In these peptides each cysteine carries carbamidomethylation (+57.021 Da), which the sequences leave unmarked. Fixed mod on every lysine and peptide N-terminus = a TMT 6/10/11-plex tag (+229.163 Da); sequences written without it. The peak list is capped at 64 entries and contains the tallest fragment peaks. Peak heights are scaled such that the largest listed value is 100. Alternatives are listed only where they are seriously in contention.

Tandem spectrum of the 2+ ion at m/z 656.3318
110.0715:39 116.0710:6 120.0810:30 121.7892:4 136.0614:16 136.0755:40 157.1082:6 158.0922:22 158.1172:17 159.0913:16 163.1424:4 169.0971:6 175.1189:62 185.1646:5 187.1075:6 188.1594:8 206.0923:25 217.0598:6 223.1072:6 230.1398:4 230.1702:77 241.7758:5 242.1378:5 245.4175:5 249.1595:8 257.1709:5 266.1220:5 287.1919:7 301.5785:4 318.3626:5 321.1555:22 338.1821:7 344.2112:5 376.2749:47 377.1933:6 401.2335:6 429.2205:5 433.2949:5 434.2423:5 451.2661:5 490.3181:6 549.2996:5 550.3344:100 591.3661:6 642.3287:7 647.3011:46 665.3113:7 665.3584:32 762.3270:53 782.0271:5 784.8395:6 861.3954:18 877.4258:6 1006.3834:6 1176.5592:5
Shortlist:
  GGGMDN[+0.9840]VLYR, probability 0.99
Mods: deamidation on N6
Theoretical neutral mass: 1310.6492 Da
Matched intensity: 59%
Cleavages seen: 8 of 9
Species: Mus musculus
Precursor neutral mass: 1310.649 Da
Stretches of unproven order: M4-D5
Peak identities:
110.0715 39 none
116.0710 6 none
120.0810 30 none
121.7892 4 none
136.0614 16 none
136.0755 40 imm Y
157.1082 6 y1-H2O
158.0922 22 y1-NH3
158.1172 17 none
159.0913 16 none
163.1424 4 none
169.0971 6 none
175.1189 62 y1
185.1646 5 none
187.1075 6 none
188.1594 8 none
206.0923 25 none
217.0598 6 none
223.1072 6 none
230.1398 4 none
230.1702 77 tag ion
241.7758 5 none
242.1378 5 none
245.4175 5 none
249.1595 8 none
257.1709 5 none
266.1220 5 none
287.1919 7 b1
301.5785 4 none
318.3626 5 none
321.1555 22 y2-NH3
338.1821 7 y2
344.2112 5 b2
376.2749 47 none
377.1933 6 none
401.2335 6 b3
429.2205 5 none
433.2949 5 none
434.2423 5 y3-NH3
451.2661 5 y3
490.3181 6 none
549.2996 5 none
550.3344 100 y4
591.3661 6 none
642.3287 7 none
647.3011 46 b5
665.3113 7 none
665.3584 32 y5
762.3270 53 b6
782.0271 5 none
784.8395 6 none
861.3954 18 b7
877.4258 6 none
1006.3834 6 none
1176.5592 5 none

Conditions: Taxon: Mus musculus. enzyme=trypsin. The fragmentation method was HCD, and the measurements were made on Q Exactive.